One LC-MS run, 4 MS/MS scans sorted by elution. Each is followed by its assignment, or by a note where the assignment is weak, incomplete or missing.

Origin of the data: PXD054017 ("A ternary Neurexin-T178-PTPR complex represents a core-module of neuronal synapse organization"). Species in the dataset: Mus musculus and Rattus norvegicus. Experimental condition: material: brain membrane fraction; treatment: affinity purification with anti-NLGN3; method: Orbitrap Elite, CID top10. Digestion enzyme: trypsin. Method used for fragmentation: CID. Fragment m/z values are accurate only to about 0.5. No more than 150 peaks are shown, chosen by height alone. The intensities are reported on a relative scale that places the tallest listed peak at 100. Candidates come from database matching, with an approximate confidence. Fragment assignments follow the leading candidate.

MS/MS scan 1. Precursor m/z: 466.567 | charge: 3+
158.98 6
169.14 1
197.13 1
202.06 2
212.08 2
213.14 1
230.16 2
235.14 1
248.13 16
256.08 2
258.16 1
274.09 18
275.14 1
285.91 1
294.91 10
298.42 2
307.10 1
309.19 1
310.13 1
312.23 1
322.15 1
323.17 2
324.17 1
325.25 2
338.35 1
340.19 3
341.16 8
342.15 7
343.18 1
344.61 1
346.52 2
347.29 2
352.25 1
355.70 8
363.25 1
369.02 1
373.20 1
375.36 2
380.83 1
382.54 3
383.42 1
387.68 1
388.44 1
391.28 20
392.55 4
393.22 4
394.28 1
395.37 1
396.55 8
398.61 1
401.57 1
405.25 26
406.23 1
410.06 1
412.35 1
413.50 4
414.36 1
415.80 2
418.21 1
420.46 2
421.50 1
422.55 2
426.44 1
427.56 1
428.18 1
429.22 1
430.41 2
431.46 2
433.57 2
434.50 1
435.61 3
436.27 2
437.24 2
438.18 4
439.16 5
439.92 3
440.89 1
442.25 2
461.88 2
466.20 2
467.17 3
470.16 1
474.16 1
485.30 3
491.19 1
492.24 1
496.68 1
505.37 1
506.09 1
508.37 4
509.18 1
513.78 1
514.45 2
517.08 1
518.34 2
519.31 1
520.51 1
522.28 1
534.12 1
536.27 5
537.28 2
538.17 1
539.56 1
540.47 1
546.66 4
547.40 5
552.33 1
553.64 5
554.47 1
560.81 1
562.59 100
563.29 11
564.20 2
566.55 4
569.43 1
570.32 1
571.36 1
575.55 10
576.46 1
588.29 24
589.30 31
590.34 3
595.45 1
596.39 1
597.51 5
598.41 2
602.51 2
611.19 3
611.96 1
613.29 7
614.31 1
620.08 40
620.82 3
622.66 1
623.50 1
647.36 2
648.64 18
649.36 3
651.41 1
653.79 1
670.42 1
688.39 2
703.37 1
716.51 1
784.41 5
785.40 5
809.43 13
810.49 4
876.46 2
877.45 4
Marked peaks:
  248.13 y2 +TK
  589.30 y5 +PQ[+0.9840]D
  393.22 y7++ +PV
  562.59 y10++ +PNK
  620.08 y11++ +D
  648.64 y12++ +G
  158.98 b2 +TG
  274.09 b3 +D
  485.30 b5 +PN
  613.29 b6 +K
  355.70 b7++ +P
  809.43 b8 +V
  405.25 b8++
  518.34 b10++ +PQ[+0.9840]
  575.55 b11++ +D
  230.16 y2-H2O
  256.08 b3-H2O
  590.34 y5 M+1
  614.31 b6 M+1
  810.49 b8 M+1
Interpretation: TGDPNKPVPQ[+0.9840]DTK, 95%
Mods: deamidation on Q10; Theoretical neutral mass: 1396.6834 Da; Residues the ladder does not order: P4-N5, P9-Q10, T12-K13

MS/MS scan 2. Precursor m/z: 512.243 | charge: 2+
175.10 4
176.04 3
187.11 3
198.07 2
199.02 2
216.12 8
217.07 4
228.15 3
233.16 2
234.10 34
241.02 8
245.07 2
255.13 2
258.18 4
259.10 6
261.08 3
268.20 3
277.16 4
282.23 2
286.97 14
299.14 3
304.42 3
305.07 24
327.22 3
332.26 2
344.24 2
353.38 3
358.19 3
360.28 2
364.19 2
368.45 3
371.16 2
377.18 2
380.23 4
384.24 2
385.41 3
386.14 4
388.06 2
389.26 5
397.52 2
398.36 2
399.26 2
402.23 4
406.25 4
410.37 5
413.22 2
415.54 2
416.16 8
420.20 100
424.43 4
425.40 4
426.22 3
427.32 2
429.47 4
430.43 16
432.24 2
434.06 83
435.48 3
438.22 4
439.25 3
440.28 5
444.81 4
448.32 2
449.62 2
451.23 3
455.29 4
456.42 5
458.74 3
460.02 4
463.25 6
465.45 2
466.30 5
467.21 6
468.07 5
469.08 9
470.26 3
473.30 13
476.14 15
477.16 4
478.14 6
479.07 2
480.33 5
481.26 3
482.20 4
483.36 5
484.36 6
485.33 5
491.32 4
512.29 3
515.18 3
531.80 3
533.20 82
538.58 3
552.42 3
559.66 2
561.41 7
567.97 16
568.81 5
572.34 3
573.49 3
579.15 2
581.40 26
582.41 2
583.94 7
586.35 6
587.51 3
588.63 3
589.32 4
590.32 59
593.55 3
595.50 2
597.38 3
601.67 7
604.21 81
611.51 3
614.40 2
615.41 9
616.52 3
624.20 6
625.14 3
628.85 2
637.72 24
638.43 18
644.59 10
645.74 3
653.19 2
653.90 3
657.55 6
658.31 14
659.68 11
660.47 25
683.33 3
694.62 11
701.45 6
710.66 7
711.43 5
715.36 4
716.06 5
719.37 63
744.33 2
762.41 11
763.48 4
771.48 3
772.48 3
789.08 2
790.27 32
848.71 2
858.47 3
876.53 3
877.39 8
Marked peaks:
  234.10 y2 +SK
  420.20 y3 +W
  590.32 y5 +VA
  719.37 y6 +E
  305.07 b2 +[+27.9949]-FE
  434.06 b3 +E
  533.20 b4 +V
  604.21 b5 +A
  790.27 b6 +W
  877.39 b7 +S
  473.30 y4-H2O
  286.97 b2-H2O
  416.16 b3-H2O
  515.18 b4-H2O
Interpretation: [+27.9949]-FEEVAWSK, 90%
Mods: formylation on the N-terminus; Theoretical neutral mass: 1022.4709 Da; Residues the ladder does not order: F1-E2

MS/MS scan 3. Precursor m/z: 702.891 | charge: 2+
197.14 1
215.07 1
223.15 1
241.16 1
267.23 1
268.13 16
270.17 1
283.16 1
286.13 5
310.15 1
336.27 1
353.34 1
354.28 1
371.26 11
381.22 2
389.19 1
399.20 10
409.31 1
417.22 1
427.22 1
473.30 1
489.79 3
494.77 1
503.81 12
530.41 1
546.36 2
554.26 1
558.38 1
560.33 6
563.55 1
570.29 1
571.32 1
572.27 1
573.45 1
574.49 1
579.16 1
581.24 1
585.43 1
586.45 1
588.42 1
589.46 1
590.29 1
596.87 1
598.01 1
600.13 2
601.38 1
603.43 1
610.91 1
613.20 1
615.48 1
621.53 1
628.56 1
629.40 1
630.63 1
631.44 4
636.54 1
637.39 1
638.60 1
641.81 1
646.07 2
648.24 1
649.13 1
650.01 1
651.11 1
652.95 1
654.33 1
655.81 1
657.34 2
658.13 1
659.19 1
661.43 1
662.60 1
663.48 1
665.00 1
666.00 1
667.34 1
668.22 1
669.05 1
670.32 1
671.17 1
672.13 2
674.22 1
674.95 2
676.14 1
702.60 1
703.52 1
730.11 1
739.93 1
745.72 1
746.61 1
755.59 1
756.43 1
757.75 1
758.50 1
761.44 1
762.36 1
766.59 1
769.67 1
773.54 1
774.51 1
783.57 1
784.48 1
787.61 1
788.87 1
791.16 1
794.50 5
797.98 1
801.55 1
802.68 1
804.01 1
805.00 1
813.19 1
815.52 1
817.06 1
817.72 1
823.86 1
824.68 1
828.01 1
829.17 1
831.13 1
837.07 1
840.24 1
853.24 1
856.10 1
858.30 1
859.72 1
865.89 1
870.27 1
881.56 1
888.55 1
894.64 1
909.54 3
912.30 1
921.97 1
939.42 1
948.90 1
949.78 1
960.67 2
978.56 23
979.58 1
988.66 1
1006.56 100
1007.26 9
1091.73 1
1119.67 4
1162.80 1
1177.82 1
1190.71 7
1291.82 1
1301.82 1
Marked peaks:
  631.44 y5
  794.50 y6 +Y
  909.54 y7 +D
  1006.56 y8 +P
  503.81 y8++
  1119.67 y9 +L
  560.33 y9++
  1190.71 y10 +A
  286.13 b3 +LTA
  268.13 b3-H2O
  371.26 a4
  960.67 a9
  399.20 b4 or y3-H2O
Interpretation: LTALPDYTLT[+27.9949]LR, 75%; alternatively LTALPDYT[+27.9949]LTLR, 10%

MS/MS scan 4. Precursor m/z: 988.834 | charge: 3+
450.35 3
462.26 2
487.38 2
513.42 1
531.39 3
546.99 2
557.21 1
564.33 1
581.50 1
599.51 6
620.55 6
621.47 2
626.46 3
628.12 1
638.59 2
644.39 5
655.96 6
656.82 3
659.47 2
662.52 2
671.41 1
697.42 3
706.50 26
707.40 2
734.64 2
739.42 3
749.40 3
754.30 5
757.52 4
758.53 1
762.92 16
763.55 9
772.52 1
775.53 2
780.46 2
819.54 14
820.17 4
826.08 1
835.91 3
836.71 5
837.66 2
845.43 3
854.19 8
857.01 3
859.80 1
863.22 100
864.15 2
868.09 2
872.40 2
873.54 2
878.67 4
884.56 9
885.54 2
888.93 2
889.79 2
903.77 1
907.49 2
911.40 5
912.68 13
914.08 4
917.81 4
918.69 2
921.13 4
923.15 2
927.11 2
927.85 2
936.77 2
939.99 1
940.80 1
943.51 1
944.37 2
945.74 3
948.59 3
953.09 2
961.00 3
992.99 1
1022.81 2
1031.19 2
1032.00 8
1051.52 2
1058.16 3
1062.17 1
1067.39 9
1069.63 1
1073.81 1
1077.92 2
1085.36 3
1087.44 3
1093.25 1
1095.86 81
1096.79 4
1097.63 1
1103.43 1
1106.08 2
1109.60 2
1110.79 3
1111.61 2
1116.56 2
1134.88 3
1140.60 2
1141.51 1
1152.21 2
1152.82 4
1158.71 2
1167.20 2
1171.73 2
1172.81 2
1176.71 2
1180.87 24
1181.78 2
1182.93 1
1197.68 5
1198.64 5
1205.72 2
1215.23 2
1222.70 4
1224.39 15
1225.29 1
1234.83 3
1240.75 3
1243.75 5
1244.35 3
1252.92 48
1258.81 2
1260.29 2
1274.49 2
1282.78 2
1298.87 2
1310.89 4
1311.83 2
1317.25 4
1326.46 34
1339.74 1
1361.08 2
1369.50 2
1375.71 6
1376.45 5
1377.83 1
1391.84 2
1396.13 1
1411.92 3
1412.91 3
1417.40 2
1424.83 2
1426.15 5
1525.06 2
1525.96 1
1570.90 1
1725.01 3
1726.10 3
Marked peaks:
  450.35 y3 +FQR
  749.40 y6 +EGL
  1197.68 y10
  706.50 y12++ +TL
  1725.01 y15 +SLL
  863.22 y15++
  912.68 y16++ +V
  1067.39 y19++ +ASC[+47.9847]
  1095.86 y20++ +G
  1180.87 y22++ +GI
  1224.39 y23++ +S
  1252.92 y24++ +G
  1326.46 y25++ +F
  1375.71 y26++ +V
  775.53 b8
  644.39 b7-H2O
  757.52 b8-H2O
  884.56 b18++ or y25+++
  758.53 b8-H2O M+1
  1726.10 y15 M+1
Interpretation: ITVFGSGIGASC[+47.9847]VSLLTLSHHSEGLFQR, 85%
Mods: trioxidation on C12; Theoretical neutral mass: 2963.4811 Da; Residues the ladder does not order: I1-T2, G7-I8, A10-C12, S14-L16, T17-L18, S19-S22, E23-L25, F26-R28